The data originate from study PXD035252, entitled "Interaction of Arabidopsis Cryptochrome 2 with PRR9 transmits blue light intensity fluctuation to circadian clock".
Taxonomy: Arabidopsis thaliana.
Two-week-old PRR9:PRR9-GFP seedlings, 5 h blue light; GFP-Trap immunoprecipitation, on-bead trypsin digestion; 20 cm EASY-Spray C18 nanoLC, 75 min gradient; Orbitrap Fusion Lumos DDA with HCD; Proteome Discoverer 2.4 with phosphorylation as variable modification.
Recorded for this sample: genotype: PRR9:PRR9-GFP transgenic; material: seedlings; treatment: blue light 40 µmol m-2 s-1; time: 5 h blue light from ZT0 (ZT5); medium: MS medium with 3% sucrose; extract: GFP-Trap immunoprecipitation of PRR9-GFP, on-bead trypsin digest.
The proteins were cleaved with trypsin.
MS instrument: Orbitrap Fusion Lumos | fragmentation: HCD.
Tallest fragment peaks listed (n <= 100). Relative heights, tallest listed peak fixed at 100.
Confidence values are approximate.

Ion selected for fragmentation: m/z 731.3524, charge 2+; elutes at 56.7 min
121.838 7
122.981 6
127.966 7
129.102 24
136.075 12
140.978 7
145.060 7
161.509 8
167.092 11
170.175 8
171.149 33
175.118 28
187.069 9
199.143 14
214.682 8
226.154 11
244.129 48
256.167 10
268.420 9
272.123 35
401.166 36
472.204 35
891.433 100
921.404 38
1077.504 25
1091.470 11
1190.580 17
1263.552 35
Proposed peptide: VVGEGVGSTWDEAR
Est. probability: 80%
Other contenders: none in contention
Matched peaks: [(244.129, "VGS internal"), (921.404, "y(8)"), (1263.552, "y(12)"), (171.149, "a(2)"), (175.118, "y(1)"), (1077.504, "y(10)"), (199.143, "b(2)"), (256.167, "b(3)")]